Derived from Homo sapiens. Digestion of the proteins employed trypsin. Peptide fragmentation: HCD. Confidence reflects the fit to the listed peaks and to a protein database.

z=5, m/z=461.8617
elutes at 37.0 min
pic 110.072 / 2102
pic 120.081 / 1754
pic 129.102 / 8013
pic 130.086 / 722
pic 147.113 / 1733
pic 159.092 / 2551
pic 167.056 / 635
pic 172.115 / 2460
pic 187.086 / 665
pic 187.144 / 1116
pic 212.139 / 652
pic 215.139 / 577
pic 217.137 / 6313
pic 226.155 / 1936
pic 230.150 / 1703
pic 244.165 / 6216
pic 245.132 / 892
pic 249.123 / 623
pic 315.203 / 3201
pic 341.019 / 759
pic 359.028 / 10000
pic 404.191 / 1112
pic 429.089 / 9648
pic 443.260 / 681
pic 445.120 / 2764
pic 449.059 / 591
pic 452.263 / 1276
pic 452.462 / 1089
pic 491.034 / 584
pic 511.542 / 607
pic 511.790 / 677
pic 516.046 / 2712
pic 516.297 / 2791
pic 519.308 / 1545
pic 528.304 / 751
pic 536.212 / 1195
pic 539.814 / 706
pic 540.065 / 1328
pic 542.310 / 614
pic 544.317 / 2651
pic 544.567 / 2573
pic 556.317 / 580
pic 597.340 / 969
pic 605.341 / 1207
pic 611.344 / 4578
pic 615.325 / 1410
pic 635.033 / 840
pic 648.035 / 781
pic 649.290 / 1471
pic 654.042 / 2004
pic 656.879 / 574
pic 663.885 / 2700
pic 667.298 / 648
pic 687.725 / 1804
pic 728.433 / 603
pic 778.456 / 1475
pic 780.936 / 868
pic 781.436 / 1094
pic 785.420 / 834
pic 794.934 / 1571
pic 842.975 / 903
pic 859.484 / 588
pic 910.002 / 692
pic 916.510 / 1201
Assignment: MLTKFETKSARVKGLSFHPK, probability 99%
Modified residues: none | Chemical formula: C105H173N29O27S | Calculated monoisotopic mass: 2304.2776 Da | Precursor mass error: -2.4 ppm | Explained intensity: 41% | Cleavages seen: 9 of 19 | Taxon: Homo sapiens | Order taken from the database: M1-L2, T7-K8, S9-L15, S16-H18
Peak assignments: 110.07 immonium H, 120.08 immonium F, 129.10 y1-H2O, 130.09 y1-NH3, 147.11 y1, 217.14 a2, 226.16 y2-H2O, 244.17 y2, 245.13 b2, 519.31 y14^3+, 611.34 y16^3+, 615.33 y5, 654.04 y17^3+, 663.89 y12^2+, 687.73 y18^3+, 778.46 y14^2+, 780.94 b14-NH3^2+, 781.44 b14-NH3^2+ iso1, 842.98 y15^2+, 916.51 y16^2+